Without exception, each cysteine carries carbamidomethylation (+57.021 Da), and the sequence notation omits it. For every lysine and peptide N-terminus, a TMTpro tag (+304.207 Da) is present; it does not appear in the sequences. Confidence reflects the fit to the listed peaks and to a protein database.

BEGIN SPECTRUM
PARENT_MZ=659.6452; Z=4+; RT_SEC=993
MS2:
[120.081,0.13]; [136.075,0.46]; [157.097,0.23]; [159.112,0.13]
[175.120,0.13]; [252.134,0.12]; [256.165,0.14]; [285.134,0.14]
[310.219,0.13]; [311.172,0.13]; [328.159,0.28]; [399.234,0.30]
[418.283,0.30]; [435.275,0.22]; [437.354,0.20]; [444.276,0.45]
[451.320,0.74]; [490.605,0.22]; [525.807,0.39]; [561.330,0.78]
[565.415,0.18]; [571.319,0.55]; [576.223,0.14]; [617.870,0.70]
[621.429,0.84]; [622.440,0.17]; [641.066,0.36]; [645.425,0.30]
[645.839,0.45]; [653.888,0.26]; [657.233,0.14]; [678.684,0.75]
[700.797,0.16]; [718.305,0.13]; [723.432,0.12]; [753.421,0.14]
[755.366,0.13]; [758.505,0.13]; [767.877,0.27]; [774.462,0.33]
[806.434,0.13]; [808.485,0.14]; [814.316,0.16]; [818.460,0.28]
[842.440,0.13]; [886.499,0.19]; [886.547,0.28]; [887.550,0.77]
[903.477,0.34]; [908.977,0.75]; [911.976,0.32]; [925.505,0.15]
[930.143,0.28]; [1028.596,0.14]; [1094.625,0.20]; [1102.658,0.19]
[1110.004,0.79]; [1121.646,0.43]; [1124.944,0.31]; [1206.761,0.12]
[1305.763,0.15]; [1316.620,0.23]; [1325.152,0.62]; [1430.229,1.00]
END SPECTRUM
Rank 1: LVQIEYALAAVAGGAPSVGIK (0.90)
Molecular formula: C109[13C]14H205N25[15N]4O33 | Error: -3.4 ppm | Share of listed intensity explained: 22% | Bond coverage: 7 of 20 | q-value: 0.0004 | Source protein: Proteasome subunit alpha type-2 (PSMA2, P25787) | Species: Homo sapiens | Measured neutral mass: 2634.552 Da
Peak annotations: 621.429 = y3, 887.550 = b5, 451.320 = y1, 136.075 = imm. Y, 444.276 = y6-17^2, 1121.646 = b7, 645.425 = b3, 1305.763 = b9, 256.165 = int(ALA), 758.505 = b4

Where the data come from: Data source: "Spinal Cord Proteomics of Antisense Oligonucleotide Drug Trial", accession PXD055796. Derived from Homo sapiens. Conditions of this sample: run type: fraction series; material: spinal cord tissue; extract: high-pH reversed-phase peptide fraction; fraction: 56. The peptides come from proteins digested with trypsin. Instrument: Orbitrap Astral, HCD.